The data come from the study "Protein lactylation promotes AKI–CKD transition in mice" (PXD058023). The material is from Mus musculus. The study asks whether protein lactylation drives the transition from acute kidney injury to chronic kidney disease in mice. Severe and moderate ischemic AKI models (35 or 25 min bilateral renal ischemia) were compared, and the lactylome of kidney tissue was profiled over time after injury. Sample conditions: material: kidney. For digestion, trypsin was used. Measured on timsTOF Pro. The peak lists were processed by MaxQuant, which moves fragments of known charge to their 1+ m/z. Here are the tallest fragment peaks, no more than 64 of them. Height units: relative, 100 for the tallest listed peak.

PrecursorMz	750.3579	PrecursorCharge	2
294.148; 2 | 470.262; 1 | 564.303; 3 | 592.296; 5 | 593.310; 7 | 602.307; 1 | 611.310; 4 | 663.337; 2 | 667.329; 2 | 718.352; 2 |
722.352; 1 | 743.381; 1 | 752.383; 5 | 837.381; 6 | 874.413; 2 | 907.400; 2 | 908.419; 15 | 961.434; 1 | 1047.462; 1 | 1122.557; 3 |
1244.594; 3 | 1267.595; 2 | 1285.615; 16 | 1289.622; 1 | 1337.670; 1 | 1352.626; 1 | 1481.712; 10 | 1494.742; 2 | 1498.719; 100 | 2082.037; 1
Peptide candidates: {"VDYK(+86.04)ADEWLM(+15.99)K": "high, 90%"}
Modifications: hydroxyisobutyrylation on K4 and oxidation on M10; Theoretical neutral mass: 1498.7014 Da; Error: -0.1 ppm; Matched intensity: 31%; Bond coverage: 7 of 10; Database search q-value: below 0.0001
Fragment matches: 1285.615 y9, 908.419 y7, 593.310 y4, 837.381 y6, 592.296 b4, 1122.557 y8, 564.303 a4, 663.337 b5, 294.148 y2, 907.400 b7, 1267.595 y9-H2O, 722.352 y5